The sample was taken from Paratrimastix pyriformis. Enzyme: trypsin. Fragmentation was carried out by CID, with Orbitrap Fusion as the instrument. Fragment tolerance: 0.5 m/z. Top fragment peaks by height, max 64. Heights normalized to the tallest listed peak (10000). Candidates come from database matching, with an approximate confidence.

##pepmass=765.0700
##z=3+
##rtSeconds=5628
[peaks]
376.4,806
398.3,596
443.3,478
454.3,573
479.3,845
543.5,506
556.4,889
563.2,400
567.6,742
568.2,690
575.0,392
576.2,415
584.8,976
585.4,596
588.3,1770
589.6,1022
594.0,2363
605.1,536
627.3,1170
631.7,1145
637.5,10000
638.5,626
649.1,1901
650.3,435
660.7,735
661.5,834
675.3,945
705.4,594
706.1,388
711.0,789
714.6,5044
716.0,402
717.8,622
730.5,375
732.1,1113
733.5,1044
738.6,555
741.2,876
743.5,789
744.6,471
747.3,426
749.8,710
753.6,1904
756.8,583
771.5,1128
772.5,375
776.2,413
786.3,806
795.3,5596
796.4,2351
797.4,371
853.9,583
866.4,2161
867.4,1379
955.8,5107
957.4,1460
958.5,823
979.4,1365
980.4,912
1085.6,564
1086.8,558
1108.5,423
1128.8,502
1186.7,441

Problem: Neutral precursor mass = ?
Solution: By the relation M = (m/z − 1.00728) × 3, M is 2292.188 Da.

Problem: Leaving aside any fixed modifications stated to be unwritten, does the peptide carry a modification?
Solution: Affirmative: a TMT 6/10/11-plex tag on the N-terminus.

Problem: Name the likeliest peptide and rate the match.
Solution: (+229.16)-AAALASGWQTQLAPEDHAAR
P(correct): 99%

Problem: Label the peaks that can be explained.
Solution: 795.3 is y7 | 714.6 is b12^2 | 594.0 is b10^2 | 796.4 is y7 M+1 | 866.4 is y8 | 649.1 is b11-18^2 | 957.4 is b8 | 867.4 is y8 M+1 | 979.4 is y9 | 627.3 is b5 | 771.5 is b7 | 584.8 is b10-18^2 | 980.4 is y9 M+1 | 556.4 is b4 | 479.3 is b8^2 | 958.5 is b8 M+1 | 749.8 is b13^2 | 454.3 is y4 | 1085.6 is b9 | 443.3 is b3 | 1186.7 is b10 | 772.5 is b7 M+1

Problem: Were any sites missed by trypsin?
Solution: Missed cleavages: none.

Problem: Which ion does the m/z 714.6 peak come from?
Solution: m/z 714.6 corresponds to b12^2, i.e. the first 12 residues (AAALASGWQTQL), charge 2+.

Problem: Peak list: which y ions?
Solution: y4, y7, y8 and y9.

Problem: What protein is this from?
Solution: Ion-transporting P-type ATPase (PAPYR_2775, A0ABQ8UP26), residues 579 to 598.